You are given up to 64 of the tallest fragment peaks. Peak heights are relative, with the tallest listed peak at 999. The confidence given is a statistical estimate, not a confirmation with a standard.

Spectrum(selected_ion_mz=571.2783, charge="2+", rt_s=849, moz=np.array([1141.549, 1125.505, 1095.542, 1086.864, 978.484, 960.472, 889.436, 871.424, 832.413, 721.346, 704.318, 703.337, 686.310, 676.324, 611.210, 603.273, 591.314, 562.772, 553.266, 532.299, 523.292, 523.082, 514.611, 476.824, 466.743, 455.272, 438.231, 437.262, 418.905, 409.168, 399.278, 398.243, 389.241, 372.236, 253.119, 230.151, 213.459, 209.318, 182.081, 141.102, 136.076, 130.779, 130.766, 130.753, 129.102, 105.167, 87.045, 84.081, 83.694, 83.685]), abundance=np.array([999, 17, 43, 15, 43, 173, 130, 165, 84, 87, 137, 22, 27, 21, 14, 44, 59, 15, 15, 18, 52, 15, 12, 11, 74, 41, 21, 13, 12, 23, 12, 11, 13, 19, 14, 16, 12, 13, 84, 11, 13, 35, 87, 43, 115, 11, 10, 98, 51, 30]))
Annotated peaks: y1 +Y = 182.08, y2 +A = 253.12, y4 +KG = 438.23, b5 = 603.27, b6 +T = 704.32, b7 +K = 832.41, b8 +G = 889.44, b9 +A = 960.47, b6-H2O = 686.31, b8-H2O = 871.42, a6 = 676.32, precursor-NH3^2 = 562.77, precursor = 1141.55, immonium K-NH3 = 84.08, immonium Y = 136.08
Candidate: RESETTKGAY (high)
Chemical formula: C47H76N14O19
Calculated monoisotopic mass: 1140.5411 Da
Intensity explained: 65%
Cleavages seen: 5 of 9
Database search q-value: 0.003

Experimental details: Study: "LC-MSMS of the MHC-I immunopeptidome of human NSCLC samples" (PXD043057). Sample: Homo sapiens. Conditions of this sample: material: lung tumor tissue; clinical group: non-small cell lung carcinoma; extract: MHC class I immunoprecipitation (W6/32), eluted peptides. The peptides were measured without protease digestion. Measurements were performed with orbitrap as the instrument.